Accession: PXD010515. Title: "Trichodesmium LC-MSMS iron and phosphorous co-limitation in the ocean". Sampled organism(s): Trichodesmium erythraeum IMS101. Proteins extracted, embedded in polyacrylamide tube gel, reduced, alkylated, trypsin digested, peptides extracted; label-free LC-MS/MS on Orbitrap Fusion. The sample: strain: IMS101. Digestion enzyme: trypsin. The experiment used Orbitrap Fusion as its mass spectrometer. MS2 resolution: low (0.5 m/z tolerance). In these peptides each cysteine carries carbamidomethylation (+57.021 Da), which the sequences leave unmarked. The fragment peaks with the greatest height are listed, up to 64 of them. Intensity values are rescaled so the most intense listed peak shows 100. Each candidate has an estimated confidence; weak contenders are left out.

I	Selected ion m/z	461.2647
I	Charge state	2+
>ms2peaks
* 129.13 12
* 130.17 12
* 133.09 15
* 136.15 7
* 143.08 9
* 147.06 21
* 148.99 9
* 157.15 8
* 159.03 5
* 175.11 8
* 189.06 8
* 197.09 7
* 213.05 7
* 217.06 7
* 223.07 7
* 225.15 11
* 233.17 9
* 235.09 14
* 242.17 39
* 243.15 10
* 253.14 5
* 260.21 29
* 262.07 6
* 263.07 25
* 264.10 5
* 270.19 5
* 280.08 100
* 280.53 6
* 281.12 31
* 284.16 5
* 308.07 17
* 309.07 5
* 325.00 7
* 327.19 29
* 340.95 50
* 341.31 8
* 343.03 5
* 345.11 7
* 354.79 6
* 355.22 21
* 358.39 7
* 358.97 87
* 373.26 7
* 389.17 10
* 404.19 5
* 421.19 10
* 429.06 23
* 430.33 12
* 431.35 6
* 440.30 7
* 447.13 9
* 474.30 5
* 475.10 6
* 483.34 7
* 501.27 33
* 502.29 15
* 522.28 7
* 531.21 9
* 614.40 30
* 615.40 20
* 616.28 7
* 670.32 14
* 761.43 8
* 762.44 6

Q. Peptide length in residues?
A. 8 residues in total.

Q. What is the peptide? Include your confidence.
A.
* CFIAGILK | 99%

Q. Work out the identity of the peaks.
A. y1 = 147.06, y2 = 260.21, y3 = 373.26, y4 = 430.33, y5 = 501.27, y6 = 614.40, y7 = 761.43, b2 = 308.07, b3 = 421.19, y1-H2O = 129.13, y2-H2O = 242.17, y3-H2O = 355.22, y5-H2O = 483.34, b5-H2O = 531.21, a1 = 133.09, a2 = 280.08, y5 isotope = 502.29

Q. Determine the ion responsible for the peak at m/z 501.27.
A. The signal at m/z 501.27 corresponds to y5, namely the last 5 residues (AGILK), charge 1+.

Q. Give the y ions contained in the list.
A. y1, y2, y3, y4, y5, y6 and y7.